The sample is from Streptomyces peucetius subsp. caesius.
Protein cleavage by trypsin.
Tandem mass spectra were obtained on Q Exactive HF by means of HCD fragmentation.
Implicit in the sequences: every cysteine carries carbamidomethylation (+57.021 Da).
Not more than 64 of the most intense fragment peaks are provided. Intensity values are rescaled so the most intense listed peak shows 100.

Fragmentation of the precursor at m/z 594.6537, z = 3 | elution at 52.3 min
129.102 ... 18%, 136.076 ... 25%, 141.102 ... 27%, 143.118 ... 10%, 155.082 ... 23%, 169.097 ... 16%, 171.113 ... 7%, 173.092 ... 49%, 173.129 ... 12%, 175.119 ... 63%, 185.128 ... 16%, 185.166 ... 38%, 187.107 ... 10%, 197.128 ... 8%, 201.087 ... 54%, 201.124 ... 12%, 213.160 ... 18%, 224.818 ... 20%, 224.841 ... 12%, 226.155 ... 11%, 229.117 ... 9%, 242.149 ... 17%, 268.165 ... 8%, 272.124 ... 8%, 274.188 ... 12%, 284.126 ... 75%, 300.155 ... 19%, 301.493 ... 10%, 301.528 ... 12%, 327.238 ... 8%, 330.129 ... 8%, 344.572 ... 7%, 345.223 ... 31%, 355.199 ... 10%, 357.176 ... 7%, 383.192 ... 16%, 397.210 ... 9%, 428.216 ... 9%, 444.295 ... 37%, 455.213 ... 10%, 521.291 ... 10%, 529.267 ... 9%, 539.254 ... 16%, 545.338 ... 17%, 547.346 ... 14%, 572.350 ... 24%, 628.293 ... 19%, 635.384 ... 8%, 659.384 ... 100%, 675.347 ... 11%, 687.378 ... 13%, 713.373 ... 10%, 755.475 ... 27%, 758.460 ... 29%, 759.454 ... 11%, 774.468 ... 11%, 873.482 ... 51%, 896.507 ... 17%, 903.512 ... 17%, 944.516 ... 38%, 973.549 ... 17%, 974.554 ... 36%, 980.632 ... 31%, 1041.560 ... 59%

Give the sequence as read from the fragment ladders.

The precursor ion at m/z 594.6537 carries charge 3+, so its neutral mass is 1780.939 Da.

y series | from C-terminus | start H2O + H+ (19.018):
y1 175.119: +156.101 = R
y2 274.188: +99.069 = V
y3 345.223: +71.035 = A
y4 444.295: +99.072 = V
y5 572.350: +128.055 = Q
y6 659.384: +87.034 = S
y7 758.460: +99.076 = V
y8 873.482: +115.022 = D
y9 944.516: +71.034 = A
y10 1041.560: +97.044 = P
Whole peptide (MH+) minus the last y ion: 740.39 = a gap, left open

In the b series, reading runs from the N-terminus and begins at a proton (1.007):
b2 201.087: +200.080 = tentatively A + E, order unknown
b3 272.124: +71.037 = A
b 628.293: +356.169 = a gap, left open

Joining the ladders at b 628.293 and y 1041.560: 113.10 = L/I

So far the sequence reads [gap 200.080]A[gap 356.169]LPADVSQVAVR, with masses in place of the unread parts. Each L may be isoleucine.

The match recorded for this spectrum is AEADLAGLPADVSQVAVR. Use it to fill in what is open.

The gap of 200.080 is AE, calculated 200.080.
The gap of 356.169 is DLAG, calculated 356.170.
Peptide mass: 1780.932 Da (calculated).

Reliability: high
Labelled peaks: y1 175.119; y2 274.188; y3 345.223; y4 444.295; y5 572.350; y6 659.384; y7 758.460; y8 873.482; y9 944.516; y10 1041.560; y10^2+ 521.291; b2 201.087; b3 272.124; b7 628.293; a2 173.092; int. PA-CO 141.102; int. GL-CO 143.118; int. PA 169.097; int. GL 171.113; int. LA 185.128; int. VS 187.107; int. DL-CO 201.124; int. DL 229.117; int. LAG 242.149; int. GLP 268.165; int. PAD 284.126; int. ADL 300.155; int. DLAG 357.176; int. PADV 383.192; int. LPAD 397.210